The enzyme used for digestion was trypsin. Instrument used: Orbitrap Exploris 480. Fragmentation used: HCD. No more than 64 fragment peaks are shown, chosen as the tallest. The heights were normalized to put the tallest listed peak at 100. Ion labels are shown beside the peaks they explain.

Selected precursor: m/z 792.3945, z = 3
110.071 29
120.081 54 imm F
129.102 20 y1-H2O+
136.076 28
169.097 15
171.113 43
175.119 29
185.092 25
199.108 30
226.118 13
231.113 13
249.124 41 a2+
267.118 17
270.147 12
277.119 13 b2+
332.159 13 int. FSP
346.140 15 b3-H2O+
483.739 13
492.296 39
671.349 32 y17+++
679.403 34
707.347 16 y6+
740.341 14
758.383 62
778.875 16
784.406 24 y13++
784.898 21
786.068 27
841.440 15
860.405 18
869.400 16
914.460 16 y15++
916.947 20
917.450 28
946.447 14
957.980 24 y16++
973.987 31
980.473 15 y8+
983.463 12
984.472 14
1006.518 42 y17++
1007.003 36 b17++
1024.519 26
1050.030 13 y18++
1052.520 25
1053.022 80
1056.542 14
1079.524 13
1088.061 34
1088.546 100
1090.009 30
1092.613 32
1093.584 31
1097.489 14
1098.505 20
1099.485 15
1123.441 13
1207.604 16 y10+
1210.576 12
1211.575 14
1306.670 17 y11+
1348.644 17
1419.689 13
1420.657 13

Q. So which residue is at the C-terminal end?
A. K, lysine.

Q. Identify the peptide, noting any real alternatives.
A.
1) EFSPSFINFVNLC[+57.0215]LTKDESK (99%)